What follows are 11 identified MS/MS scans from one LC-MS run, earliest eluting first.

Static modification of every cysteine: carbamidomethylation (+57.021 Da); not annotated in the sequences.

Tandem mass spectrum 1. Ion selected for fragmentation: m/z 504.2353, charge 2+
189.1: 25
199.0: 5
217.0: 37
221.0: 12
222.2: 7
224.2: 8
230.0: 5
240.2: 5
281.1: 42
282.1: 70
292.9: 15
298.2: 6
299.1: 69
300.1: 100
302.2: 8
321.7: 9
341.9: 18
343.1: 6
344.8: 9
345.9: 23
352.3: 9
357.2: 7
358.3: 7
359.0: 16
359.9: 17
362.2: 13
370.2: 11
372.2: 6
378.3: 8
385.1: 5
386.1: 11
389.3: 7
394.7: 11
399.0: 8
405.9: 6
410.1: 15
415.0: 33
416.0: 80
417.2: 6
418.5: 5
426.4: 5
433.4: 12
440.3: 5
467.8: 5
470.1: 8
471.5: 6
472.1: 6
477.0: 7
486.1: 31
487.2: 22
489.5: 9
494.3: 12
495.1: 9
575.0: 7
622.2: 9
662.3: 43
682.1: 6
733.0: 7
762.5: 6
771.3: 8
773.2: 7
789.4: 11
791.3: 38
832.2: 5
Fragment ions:
362.2 y3 +SQK
662.3 y7
791.3 y8 +E
217.0 b2 +SE
345.9 b3 +E
199.0 b2-H2O
415.0 b4-H2O
486.1 b5-H2O
189.1 a2
433.4 y4 or b4
Peptide: SEESAAASQK
Probability: 98%
Backbone bonds with an ion: 3 of 9
Protein's organism: Mus musculus

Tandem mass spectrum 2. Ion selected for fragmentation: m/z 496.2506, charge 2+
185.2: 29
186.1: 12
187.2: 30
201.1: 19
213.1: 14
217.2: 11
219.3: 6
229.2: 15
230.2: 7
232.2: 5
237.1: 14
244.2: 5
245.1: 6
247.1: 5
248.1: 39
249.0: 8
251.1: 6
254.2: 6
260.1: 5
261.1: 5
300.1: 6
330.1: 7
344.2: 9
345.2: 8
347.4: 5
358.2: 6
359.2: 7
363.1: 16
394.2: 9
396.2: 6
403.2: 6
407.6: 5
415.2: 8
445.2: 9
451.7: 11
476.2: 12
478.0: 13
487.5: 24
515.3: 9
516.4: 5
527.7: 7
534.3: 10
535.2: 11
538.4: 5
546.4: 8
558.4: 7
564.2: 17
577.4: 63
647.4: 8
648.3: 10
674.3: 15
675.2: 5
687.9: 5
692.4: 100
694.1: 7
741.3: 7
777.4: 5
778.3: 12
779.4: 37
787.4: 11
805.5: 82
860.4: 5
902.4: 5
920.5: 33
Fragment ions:
248.1 y2 +TK
363.1 y3 +D
476.2 y4 +L
577.4 y5 +T
692.4 y6 +D
805.5 y7 +L
920.5 y8 +D
187.2 b2 +AD
300.1 b3 +L
415.2 b4 +D
787.4 y7-H2O
902.4 y8-H2O
487.5 parent-H2O²⁺
Peptide: ADLDTLDTK
Probability: 99%
Backbone bonds with an ion: 7 of 8
Protein's organism: Mus musculus

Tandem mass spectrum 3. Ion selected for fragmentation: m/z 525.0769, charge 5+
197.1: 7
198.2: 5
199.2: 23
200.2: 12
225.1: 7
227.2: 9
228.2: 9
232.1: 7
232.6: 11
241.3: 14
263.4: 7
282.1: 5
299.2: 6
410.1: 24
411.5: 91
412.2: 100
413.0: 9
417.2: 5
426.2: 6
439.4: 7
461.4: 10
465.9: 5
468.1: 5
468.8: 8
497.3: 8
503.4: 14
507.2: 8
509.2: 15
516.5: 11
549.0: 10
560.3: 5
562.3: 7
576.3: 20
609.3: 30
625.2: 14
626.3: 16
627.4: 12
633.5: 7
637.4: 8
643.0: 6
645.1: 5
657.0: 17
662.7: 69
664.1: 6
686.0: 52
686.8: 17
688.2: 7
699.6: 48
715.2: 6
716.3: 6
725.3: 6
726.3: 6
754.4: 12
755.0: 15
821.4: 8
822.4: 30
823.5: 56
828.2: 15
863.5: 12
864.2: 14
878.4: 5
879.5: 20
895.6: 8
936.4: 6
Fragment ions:
461.4 y4
560.3 y5 +V
686.0 y12²⁺
754.4 y13²⁺ +H
503.4 y13³⁺
828.2 y14²⁺ +F
863.5 y15²⁺ +A
576.3 y15³⁺
662.7 y17³⁺ +CV
225.1 b2 +SH
282.1 b3 +G
410.1 b4 +Q
509.2 b5 +V
626.3 b11²⁺
878.4 b8-H2O
197.1 a2
609.3 y16³⁺ or a6
637.4 y11²⁺ or b6
Peptide: SHGQVQCVAFHPSRPFLLVASQR
Probability: 99%
Backbone bonds with an ion: 11 of 22
Protein's organism: Mus musculus

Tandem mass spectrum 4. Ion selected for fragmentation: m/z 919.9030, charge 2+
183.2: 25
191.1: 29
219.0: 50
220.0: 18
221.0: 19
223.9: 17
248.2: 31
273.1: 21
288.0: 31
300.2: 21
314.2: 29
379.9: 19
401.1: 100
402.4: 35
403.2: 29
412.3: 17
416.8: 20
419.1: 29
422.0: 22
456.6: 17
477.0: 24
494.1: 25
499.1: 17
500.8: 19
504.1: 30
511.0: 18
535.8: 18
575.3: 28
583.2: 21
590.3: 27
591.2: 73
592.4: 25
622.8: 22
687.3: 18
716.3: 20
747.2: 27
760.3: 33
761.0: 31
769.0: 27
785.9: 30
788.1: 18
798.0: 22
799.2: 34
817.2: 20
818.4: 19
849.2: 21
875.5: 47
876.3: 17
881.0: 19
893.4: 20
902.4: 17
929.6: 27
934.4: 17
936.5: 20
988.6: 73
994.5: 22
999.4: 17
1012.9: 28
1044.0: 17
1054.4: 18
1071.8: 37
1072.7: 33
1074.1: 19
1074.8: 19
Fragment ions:
288.0 y2 +LR
575.3 y5 +AES
760.3 y7 +GQ
875.5 y8 +D
988.6 y9 +L
248.2 b2 +SC
494.1 a4
504.1 b4-H2O or y4
Peptide: SCNCVTELDGQAESLR
Probability: 90%
Backbone bonds with an ion: 6 of 15
Protein's organism: Mus musculus

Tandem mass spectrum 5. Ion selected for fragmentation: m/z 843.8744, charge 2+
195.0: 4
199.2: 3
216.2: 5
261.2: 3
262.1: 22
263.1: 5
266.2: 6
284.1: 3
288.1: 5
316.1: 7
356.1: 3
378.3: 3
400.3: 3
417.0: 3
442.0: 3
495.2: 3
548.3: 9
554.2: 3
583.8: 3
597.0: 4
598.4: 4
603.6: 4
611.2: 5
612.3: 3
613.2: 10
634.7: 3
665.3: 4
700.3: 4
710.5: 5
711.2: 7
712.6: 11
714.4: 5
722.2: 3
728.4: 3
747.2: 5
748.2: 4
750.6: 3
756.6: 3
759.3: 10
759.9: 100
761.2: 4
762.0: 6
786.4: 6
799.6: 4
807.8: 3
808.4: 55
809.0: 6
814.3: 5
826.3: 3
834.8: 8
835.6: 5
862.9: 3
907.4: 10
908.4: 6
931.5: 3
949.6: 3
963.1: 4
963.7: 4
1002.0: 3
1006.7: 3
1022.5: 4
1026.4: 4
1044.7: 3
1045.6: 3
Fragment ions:
261.2 y2 +NK
548.3 y5 +GET
316.1 b2 +WE
1026.4 b8
288.1 a2
Peptide: WETFCTNSLGETNK
Probability: 90%
Backbone bonds with an ion: 4 of 13
Protein's organism: Mus musculus

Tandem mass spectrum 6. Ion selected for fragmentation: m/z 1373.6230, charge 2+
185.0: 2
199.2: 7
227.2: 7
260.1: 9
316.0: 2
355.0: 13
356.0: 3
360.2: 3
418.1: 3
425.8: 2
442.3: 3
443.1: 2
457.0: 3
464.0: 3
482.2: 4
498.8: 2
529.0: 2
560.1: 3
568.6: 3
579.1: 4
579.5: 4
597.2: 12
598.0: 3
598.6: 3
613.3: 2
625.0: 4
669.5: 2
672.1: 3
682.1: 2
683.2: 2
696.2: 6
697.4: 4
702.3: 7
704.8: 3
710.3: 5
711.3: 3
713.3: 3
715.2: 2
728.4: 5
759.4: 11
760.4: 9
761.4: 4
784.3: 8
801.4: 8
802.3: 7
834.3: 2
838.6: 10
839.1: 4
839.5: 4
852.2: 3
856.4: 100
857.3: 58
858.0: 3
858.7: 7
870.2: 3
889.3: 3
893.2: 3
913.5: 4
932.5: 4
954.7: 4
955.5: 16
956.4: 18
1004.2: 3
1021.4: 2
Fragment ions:
260.1 y2 +LK
702.3 y6
759.4 y7 +G
856.4 y8 +P
955.5 y9 +V
360.2 b4
801.4 b8
696.2 b7-H2O
784.3 b8-NH3
870.2 b9-H2O
857.3 y8 13C
Peptide: ASNSPEQSSCLEGLDSEVPGPTEDLK
Probability: 90%
Backbone bonds with an ion: 7 of 25
Protein's organism: Mus musculus

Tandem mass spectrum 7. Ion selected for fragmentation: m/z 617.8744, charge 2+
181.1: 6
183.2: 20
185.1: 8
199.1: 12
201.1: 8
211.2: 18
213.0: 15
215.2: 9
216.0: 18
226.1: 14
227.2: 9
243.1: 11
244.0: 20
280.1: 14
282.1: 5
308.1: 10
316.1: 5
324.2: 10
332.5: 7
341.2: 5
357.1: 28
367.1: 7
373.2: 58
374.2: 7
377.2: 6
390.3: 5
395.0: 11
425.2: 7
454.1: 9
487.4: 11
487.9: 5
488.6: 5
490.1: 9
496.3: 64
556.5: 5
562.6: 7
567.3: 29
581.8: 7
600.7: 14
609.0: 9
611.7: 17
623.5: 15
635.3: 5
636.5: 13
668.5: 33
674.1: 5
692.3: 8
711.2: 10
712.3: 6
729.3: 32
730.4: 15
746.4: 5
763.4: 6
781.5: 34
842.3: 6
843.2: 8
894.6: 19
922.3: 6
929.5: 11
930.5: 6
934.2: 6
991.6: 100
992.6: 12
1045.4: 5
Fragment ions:
357.1 y3 +PLK
668.5 y6 +TPI
781.5 y7 +L
894.6 y8 +L
991.6 y9 +P
496.3 y9²⁺
244.0 b2 +NE
341.2 b3 +P
454.1 b4 +L
243.1 y2-NH3
226.1 b2-H2O
324.2 b3-NH3
216.0 a2
567.3 y5 or b5
609.0 parent-H2O²⁺
992.6 y9 13C
Peptide: NEPLLTPIPLK
Probability: 99%
Backbone bonds with an ion: 5 of 10
Protein's organism: Mus musculus

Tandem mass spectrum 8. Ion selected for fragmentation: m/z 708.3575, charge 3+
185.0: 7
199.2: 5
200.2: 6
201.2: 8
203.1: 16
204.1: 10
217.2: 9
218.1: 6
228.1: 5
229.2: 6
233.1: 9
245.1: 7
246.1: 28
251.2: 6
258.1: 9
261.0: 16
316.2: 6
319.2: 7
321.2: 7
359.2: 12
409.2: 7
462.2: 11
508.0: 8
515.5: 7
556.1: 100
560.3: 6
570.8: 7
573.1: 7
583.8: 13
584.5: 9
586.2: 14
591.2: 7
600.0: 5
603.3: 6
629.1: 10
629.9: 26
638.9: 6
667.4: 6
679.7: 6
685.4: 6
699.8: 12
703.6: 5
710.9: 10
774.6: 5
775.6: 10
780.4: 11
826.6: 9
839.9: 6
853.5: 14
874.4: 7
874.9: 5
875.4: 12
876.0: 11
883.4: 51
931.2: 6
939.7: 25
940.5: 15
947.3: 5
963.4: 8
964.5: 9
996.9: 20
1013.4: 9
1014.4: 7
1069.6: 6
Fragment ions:
703.6 y11²⁺
996.9 y16²⁺
245.1 b2 +ML
201.2 b3²⁺ +R
316.2 b5²⁺ +TE
600.0 b10²⁺
780.4 b13²⁺ +TFL
217.2 a2
Peptide: MLRTESDDLHTFLFEIR
Probability: 95%
Backbone bonds with an ion: 7 of 16
Protein's organism: Mus musculus

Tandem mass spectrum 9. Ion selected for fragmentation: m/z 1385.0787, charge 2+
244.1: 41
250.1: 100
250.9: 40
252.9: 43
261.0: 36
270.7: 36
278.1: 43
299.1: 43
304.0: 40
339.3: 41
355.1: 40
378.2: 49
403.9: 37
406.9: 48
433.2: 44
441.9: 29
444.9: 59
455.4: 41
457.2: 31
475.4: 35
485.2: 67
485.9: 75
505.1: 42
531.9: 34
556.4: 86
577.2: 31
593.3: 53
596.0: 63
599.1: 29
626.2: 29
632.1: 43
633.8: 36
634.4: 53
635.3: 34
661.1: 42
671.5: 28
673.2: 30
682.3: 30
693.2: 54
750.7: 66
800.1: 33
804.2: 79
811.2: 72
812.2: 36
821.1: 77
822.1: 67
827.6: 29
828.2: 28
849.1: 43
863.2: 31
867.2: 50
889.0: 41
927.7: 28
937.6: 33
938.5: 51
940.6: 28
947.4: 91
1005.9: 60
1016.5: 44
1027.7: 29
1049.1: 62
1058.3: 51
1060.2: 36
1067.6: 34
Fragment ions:
485.2 y4
556.4 y5 +A
671.5 y6 +D
800.1 y7 +E
947.4 y8 +F
278.1 b2 +NY
938.5 b8
250.1 a2
Peptide: NYEDGMEVETTPTVAGQFEDADVDH
Probability: 90%
Backbone bonds with an ion: 7 of 24
Protein's organism: Mus musculus

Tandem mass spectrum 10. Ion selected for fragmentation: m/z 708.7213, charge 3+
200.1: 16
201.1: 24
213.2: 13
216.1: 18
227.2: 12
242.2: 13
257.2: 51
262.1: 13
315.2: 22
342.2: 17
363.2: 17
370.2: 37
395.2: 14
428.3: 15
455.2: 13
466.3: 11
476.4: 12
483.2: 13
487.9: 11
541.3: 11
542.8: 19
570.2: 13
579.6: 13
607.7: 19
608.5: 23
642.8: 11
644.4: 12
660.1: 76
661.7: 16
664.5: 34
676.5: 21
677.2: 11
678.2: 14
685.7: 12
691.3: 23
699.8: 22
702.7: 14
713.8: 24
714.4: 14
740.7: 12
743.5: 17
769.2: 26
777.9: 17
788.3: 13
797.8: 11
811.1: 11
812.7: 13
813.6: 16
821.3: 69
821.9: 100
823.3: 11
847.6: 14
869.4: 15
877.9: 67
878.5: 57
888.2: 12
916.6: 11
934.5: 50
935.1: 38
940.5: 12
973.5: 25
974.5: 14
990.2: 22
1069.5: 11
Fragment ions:
363.2 y3 +SEK
476.4 y4 +L
676.5 y6 +SL
813.6 y7 +H
973.5 y8 +C
664.5 y11²⁺ +LLQ
713.8 y12²⁺ +V
777.9 y13²⁺ +Q
821.9 y14²⁺ +S
877.9 y15²⁺ +L
934.5 y16²⁺ +L
257.2 b3 +GAQ
370.2 b4 +L
466.3 b5-NH3
974.5 y8 13C
Peptide: GAQLLSQVLLQCHSLLSEK
Probability: 99%
Backbone bonds with an ion: 11 of 18
Protein's organism: Mus musculus

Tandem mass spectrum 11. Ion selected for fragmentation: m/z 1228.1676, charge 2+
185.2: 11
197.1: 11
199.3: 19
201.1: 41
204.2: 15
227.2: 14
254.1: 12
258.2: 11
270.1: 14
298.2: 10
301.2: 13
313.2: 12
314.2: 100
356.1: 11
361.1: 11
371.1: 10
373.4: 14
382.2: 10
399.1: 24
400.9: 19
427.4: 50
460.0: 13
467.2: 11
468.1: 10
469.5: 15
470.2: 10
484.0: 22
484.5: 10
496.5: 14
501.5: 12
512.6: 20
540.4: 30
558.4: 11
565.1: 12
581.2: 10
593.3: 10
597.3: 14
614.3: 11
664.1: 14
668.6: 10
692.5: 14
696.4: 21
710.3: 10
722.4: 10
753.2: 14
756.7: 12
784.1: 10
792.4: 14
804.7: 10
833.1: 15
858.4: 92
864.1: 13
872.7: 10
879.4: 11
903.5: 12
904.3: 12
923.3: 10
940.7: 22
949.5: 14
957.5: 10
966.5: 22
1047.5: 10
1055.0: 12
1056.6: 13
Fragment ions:
501.5 y4
614.3 y5 +L
858.4 y7 +PF
1056.6 y9 +VV
201.1 b2 +AE
314.2 b3 +L
427.4 b4 +L
540.4 b5 +I
227.2 y2-NH3
Peptide: AELLISTVGPEECVVPFLTRPK
Probability: 90%
Backbone bonds with an ion: 8 of 21
Protein's organism: Mus musculus

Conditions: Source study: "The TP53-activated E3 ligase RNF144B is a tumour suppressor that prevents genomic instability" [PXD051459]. Taxon: Mus musculus. Sample details: material: oncogene-expressing (E1A, HRas G12V) mouse embryonic fibroblasts; genotype: Rnf144b knockdown (shRNA); medium: DMEM with 10% FBS. The protease used was trypsin. MS2 spectra: HCD, acquired on Orbitrap Eclipse. Fragment tolerance: 0.5 m/z.